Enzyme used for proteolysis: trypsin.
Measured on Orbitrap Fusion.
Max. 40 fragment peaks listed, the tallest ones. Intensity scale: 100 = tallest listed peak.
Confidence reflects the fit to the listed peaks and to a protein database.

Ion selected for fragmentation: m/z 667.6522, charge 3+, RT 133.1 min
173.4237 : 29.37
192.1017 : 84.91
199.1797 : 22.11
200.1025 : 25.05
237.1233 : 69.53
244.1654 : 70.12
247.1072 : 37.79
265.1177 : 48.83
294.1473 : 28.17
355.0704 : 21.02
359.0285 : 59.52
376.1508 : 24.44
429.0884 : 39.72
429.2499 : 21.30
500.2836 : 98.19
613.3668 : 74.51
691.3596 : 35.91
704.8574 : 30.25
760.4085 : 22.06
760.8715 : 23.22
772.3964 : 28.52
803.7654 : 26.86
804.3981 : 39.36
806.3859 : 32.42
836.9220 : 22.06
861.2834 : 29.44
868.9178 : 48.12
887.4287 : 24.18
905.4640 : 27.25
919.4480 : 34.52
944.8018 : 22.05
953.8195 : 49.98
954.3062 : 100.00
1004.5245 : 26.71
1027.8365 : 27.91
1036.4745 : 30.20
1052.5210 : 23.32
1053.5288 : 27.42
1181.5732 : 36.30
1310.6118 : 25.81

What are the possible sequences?
YTEAQVQEFVDHFIM(ox)K
How sure: confident

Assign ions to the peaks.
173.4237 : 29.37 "?"
192.1017 : 84.91 "?"
199.1797 : 22.11 "?"
200.1025 : 25.05 "?"
237.1233 : 69.53 "a2+"
244.1654 : 70.12 "?"
247.1072 : 37.79 "b2-H2O+"
265.1177 : 48.83 "b2+"
294.1473 : 28.17 "y2+"
355.0704 : 21.02 "?"
359.0285 : 59.52 "?"
376.1508 : 24.44 "b3-H2O+"
429.0884 : 39.72 "?"
429.2499 : 21.30 "?"
500.2836 : 98.19 "?"
613.3668 : 74.51 "?"
691.3596 : 35.91 "y5+"
704.8574 : 30.25 "y11++"
760.4085 : 22.06 "?"
760.8715 : 23.22 "?"
772.3964 : 28.52 "y13-CH4SO++"
803.7654 : 26.86 "?"
804.3981 : 39.36 "y13++"
806.3859 : 32.42 "y6+"
836.9220 : 22.06 "y14-CH4SO++"
861.2834 : 29.44 "?"
868.9178 : 48.12 "y14++"
887.4287 : 24.18 "y7-H2O+"
905.4640 : 27.25 "y7+"
919.4480 : 34.52 "y15++"
944.8018 : 22.05 "?"
953.8195 : 49.98 "?"
954.3062 : 100.00 "?"
1004.5245 : 26.71 "?"
1027.8365 : 27.91 "?"
1036.4745 : 30.20 "?"
1052.5210 : 23.32 "y8+"
1053.5288 : 27.42 "y8+ 13C"
1181.5732 : 36.30 "y9+"
1310.6118 : 25.81 "b11+"

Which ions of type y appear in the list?
y2, y5, y6, y7, y8, y9, y11, y13, y14 and y15.

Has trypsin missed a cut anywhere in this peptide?
No, none.

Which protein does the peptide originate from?
Formate acetyltransferase (pflB, A0AA41K558, Enterocloster citroniae), residues 285 to 300; number of other genes with the same peptide: 1.

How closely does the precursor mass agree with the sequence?
The m/z calculates to 667.6523, so the error is -0.1 ppm.